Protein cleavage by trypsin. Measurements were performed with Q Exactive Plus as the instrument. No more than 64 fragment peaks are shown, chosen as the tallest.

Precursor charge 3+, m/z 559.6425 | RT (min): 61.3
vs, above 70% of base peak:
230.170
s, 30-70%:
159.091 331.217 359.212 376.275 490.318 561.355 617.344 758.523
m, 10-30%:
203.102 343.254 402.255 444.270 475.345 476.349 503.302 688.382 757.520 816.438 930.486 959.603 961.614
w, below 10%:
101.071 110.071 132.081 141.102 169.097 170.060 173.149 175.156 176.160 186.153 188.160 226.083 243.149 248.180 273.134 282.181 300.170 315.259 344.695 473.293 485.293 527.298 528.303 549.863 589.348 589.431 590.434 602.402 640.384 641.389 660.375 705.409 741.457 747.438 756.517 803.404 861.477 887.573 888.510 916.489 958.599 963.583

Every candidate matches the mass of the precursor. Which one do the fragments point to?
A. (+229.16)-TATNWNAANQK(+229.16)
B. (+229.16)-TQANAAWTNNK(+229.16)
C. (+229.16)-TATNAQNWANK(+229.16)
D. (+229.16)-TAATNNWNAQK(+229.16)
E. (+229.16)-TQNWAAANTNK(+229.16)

Candidate C.

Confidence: secure
Peak identities: 230.170: tag ion, 159.091: W immonium, 617.344: b_4, 490.318: y_2, 561.355: y_3, 376.275: y_1, 331.217: b_1, 688.382: b_5, 402.255: b_2, 503.302: b_3, 930.486: b_7, 816.438: b_6, 101.071: Q immonium, 747.438: y_4, 861.477: y_5, 485.293: b_3-H2O, 473.293: y_2-NH3, 589.348: a_4